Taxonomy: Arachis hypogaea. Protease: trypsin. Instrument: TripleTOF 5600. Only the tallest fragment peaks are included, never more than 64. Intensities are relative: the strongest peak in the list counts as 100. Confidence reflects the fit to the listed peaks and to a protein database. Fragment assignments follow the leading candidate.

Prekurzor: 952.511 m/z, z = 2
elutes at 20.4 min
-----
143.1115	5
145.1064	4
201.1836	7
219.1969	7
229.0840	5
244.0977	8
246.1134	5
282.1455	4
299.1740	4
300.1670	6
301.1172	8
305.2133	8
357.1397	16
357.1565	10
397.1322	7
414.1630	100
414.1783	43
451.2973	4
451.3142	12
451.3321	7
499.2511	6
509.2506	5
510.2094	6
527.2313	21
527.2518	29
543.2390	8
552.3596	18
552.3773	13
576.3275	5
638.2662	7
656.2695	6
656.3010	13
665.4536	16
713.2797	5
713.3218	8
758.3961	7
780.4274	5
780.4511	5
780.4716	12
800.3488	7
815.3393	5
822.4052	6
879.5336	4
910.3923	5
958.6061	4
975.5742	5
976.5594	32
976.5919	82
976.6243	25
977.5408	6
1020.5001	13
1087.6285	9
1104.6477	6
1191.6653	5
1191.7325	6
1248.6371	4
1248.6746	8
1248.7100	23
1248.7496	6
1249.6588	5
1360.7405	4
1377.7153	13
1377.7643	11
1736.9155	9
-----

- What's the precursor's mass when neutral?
  It is 1903.007 Da, since (m/z − 1.00728) × 2 gives that value.

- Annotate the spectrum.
  229.0840	b2
299.1740	internal QGL
305.2133	cleaved tag
357.1397	b3
397.1322	b4-NH3
414.1630	b4
451.3142	y1
499.2511	a5
510.2094	b5-NH3
527.2518	b5
552.3596	y2
638.2662	b6-H2O
656.3010	b6
665.4536	y3
713.3218	b7
780.4716	y4
800.3488	b8
879.5336	y5
910.3923	b9-H2O
958.6061	y6-H2O
976.5919	y6
1087.6285	y7-NH3
1104.6477	y7
1191.6653	y8
1248.7100	y9
1360.7405	y10-NH3
1377.7643	y10

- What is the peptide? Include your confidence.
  {"(ac)-ADQGLEGSQPVDLTK(itraq8)": "99%"}

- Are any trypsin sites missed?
  None.

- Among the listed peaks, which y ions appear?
  y1, y2, y3, y4, y5, y6, y7, y8, y9 and y10.

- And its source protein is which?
  TATA-box-binding protein (Ahy_B08g089808, A0A444XYW2), residues 2 to 16.